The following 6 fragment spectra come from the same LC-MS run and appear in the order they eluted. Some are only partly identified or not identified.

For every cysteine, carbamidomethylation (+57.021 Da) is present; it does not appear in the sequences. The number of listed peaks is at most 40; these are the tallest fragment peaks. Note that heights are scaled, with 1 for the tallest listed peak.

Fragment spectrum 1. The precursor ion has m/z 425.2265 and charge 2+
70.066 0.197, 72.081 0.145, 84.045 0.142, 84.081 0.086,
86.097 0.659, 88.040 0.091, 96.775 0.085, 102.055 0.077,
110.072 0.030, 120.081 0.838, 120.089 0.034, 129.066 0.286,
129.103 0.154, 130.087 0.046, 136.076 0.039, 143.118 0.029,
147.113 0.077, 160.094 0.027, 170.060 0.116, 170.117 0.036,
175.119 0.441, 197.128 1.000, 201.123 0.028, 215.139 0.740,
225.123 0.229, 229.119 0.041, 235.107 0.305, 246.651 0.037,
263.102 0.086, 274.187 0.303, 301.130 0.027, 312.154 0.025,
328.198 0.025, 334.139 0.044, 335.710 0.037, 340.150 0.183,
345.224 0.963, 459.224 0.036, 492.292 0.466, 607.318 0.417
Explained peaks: 175.119 = y1 +R, 274.187 = y2 +V, 345.224 = y3 +A, 492.292 = y4 +F, 246.651 = y4^2, 607.318 = y5 +D, 328.198 = y3-NH3, 225.123 = b2-H2O, 340.150 = b3-H2O, 102.055 = a1, 215.139 = a2, 201.123 = ID-CO internal, 229.119 = ID internal, 235.107 = DF-CO internal, 263.102 = DF internal, 334.139 = DFA internal, 72.081 = imm. V, 84.045 = imm. E-H2O, 86.097 = imm. L/I, 88.040 = imm. D, 120.081 = imm. F
Putative IDs:
1. EIDFAVR (prob. 0.98)
Theoretical neutral mass: 848.4392 Da | Share of listed intensity explained: 73% | Protein's organism: Bacillus subtilis

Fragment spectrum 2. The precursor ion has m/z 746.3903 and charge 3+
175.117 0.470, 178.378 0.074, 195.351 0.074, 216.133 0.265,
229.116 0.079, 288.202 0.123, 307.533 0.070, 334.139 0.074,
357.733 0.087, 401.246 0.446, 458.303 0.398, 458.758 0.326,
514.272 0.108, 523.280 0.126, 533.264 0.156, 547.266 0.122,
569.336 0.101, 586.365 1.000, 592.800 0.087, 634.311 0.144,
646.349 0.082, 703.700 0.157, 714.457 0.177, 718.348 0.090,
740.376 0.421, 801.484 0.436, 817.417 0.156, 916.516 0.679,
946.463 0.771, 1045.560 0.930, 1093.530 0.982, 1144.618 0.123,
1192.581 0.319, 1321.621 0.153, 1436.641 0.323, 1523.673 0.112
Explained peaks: 175.117 = y1 +R, 288.202 = y2 +I, 458.303 = y4 +GI, 586.365 = y5 +Q, 714.457 = y6 +K, 357.733 = y6^2, 801.484 = y7 +S, 401.246 = y7^2, 916.516 = y8 +D, 458.758 = y8^2, 1045.560 = y9 +E, 523.280 = y9^2, 1144.618 = y10 +V, 646.349 = y11^2 +F, 334.139 = b3 +EGF, 718.348 = b6 +IRD, 817.417 = b7 +V, 946.463 = b8 +E, 1093.530 = b9 +F, 547.266 = b9^2, 1192.581 = b10 +V, 1321.621 = b11 +E, 1436.641 = b12 +D, 1523.673 = b13 +S, 569.336 = y5-NH3, 514.272 = y9-H2O^2, 740.376 = p-H2O^3, 216.133 = SK internal, 229.116 = VE internal
Putative IDs:
1. EGFIRDVEFVEDSKQGIIR (prob. 0.99)
Theoretical neutral mass: 2236.1488 Da | Share of listed intensity explained: 93% | Protein's organism: Bacillus subtilis

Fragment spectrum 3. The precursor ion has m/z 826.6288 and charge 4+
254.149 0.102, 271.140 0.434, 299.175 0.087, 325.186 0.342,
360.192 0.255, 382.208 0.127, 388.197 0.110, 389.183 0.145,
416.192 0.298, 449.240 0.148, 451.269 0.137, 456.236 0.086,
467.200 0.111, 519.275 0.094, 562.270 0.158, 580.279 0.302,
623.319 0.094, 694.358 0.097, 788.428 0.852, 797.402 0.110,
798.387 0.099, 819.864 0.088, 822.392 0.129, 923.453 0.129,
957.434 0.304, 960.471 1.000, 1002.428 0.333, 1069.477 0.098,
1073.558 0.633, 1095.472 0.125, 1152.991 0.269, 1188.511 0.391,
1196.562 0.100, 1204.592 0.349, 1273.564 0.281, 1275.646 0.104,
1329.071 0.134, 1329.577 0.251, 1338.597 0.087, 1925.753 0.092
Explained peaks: 451.269 = y3 +LYR, 623.319 = y5 +GD, 694.358 = y6 +A, 923.453 = y8 +TQ, 1338.597 = y11 +DHY, 819.864 = y13^2 +HY, 1002.428 = y16^2 +SYD, 1095.472 = y18^2 +SV, 1152.991 = y19^2 +D, 1188.511 = y20^2 +A, 1273.564 = y22^2 +GI, 957.434 = y25^3 +PVQ, 271.140 = b3 +QAA, 1069.477 = y9-NH3, 1329.071 = y23-NH3^2, 416.192 = b4-H2O, 797.402 = b8-H2O, 798.387 = b8-NH3, 325.186 = PVQ internal, 360.192 = YPV internal, 382.208 = PVQG internal, 1329.577 = y23-NH3^2 M+1
Putative IDs:
1. QAAYPVQGIADSVSYDHYDHYTQAGDLYR (prob. 0.90)
Theoretical neutral mass: 3302.4905 Da | Share of listed intensity explained: 49% | Protein's organism: Bacillus subtilis

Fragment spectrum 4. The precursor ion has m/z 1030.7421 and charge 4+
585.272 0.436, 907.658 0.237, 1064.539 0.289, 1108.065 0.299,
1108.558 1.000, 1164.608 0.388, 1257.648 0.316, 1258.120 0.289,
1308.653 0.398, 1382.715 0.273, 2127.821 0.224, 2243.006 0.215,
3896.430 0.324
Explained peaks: 585.272 = y5, 1064.539 = y19^2, 1108.065 = y20^2 +S, 1164.608 = y21^2 +I, 1257.648 = y23^2 +GE, 2243.006 = b22-NH3
Putative IDs:
1. VGAQNMHFEESGAFTGEISPVALKDLGVDYCVIGHSER (prob. 0.60)

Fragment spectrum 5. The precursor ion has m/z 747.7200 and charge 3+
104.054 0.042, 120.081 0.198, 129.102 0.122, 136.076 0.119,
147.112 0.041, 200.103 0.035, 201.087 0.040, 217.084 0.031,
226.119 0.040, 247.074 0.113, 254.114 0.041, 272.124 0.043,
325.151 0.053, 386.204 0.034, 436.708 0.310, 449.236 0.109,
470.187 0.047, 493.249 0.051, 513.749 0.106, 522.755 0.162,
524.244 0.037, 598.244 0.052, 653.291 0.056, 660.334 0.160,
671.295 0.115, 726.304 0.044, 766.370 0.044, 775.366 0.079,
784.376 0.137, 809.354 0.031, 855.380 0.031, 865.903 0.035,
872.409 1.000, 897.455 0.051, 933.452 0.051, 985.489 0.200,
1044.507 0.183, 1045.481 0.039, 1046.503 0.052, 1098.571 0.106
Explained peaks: 147.112 = y1 +K, 660.334 = y5, 775.366 = y6 +D, 872.409 = y7 +P, 436.708 = y7^2, 985.489 = y8 +L, 493.249 = y8^2, 1098.571 = y9 +L, 201.087 = b2 +EA, 272.124 = b3 +A, 671.295 = b7, 784.376 = b8 +I, 897.455 = b9 +I, 1044.507 = b10 +M[+15.9949], 129.102 = y1-H2O, 386.204 = y3-NH3, 855.380 = y7-NH3, 254.114 = b3-H2O, 325.151 = b4-H2O, 524.244 = b6-H2O, 653.291 = b7-H2O, 766.370 = b8-H2O, 200.103 = AQ internal, 470.187 = PDEQ internal, 598.244 = PDEQQ internal, 726.304 = PDEQQQ internal, 104.054 = imm. M
Putative IDs:
1. EAAAQAEIIM[+15.9949]VLLPDEQQQK (prob. 0.99)
Theoretical neutral mass: 2240.1358 Da | Share of listed intensity explained: 74% | Protein's organism: Bacillus subtilis

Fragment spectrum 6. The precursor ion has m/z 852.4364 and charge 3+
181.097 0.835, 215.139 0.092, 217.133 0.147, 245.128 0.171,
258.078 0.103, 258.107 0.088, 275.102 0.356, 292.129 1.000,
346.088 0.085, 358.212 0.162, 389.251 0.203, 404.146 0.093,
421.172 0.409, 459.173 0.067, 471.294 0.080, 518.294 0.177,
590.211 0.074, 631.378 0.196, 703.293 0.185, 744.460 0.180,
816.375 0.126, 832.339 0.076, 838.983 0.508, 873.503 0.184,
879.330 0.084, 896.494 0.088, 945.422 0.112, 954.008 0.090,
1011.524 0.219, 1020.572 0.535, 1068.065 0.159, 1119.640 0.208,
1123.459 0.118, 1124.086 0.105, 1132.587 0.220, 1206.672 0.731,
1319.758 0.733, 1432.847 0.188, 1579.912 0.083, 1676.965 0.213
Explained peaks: 389.251 = y3 +NKK, 518.294 = y4 +E, 631.378 = y5 +L, 744.460 = y6 +L, 873.503 = y7 +E, 1020.572 = y8 +F, 1119.640 = y9 +V, 1206.672 = y10 +S, 1319.758 = y11 +L, 1432.847 = y12 +I, 1579.912 = y13 +F, 1676.965 = y14 +P, 838.983 = y14^2, 896.494 = y15^2 +D, 954.008 = y16^2 +D, 1011.524 = y17^2 +D, 1068.065 = y18^2 +L, 1132.587 = y19^2 +E, 292.129 = b2 +YQ, 421.172 = b3 +E, 879.330 = b7, 1123.459 = b9 +PF, 275.102 = b2-NH3, 404.146 = b3-NH3, 217.133 = PF-CO internal, 245.128 = PF internal, 258.107 = QE internal, 346.088 = DDD internal, 358.212 = PFI internal, 459.173 = LDDD internal, 471.294 = PFIL internal
Putative IDs:
1. YQELDDDPFILSVFELLENKK (prob. 0.99)
Theoretical neutral mass: 2554.2843 Da | Share of listed intensity explained: 82% | Protein's organism: Bacillus subtilis

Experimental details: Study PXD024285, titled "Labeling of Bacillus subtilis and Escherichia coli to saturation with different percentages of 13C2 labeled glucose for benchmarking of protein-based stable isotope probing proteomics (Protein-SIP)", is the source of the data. Organisms in this study: Escherichia coli and Bacillus subtilis subsp. subtilis 6051-HGW. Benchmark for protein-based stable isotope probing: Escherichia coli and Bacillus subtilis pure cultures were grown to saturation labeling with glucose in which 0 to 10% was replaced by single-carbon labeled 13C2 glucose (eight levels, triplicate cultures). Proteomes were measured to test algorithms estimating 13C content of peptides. Cell pellets lysed in SDS/DTT buffer at 95 °C, FASP tryptic digestion; 400-800 ng peptides on C18 precolumn and 50 cm PepMap C18 column, 140 min gradient, Q Exactive Plus, MS1 resolution 70,000, data-dependent MS/MS. Conditions of this sample: strain: ATCC 6051; material: cells; medium: Bacillus minimal medium with glucose; treatment: glucose-2-13C labeling; dose: 0% 13C2 glucose (natural abundance). Protein cleavage by trypsin. Spectra were recorded on Q Exactive Plus using HCD fragmentation.